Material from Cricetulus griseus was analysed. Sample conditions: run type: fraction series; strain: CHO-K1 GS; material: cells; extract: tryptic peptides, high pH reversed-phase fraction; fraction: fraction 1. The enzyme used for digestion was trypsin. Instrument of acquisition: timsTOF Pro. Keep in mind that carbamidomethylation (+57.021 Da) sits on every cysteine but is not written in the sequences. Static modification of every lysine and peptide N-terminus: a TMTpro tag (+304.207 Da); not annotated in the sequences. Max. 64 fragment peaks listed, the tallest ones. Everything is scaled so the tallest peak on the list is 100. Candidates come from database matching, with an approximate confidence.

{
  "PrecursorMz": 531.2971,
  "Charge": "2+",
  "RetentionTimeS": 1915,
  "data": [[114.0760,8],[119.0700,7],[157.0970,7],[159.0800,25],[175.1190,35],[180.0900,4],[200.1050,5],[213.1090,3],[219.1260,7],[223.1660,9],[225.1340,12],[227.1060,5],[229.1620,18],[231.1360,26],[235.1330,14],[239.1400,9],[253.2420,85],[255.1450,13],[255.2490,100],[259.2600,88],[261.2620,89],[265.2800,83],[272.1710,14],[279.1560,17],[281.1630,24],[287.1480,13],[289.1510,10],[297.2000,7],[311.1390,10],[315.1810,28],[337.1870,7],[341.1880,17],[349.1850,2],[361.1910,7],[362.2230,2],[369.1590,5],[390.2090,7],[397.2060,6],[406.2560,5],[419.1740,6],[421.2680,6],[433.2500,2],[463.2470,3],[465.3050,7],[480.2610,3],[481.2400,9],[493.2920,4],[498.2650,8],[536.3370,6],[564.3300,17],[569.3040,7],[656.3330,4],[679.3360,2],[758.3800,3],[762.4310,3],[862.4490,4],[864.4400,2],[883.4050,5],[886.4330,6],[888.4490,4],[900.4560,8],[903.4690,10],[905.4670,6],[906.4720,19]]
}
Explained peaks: 175.1190 is y1, 255.1450 is y2-17, 272.1710 is y2, 406.2560 is b1, 481.2400 is y4-17, 493.2920 is b2, 498.2650 is y4, 536.3370 is a3, 564.3300 is b3, 569.3040 is y5, 656.3330 is y6
Candidate sequences:
#1 TSAPEPR [probable]
PTMs: only the fixed ones
Elemental formula: C39[13C]7H77N11[15N]2O15
Calculated mass: 1060.5838 Da
Precursor mass error: -3.9 ppm
Matched intensity: 12%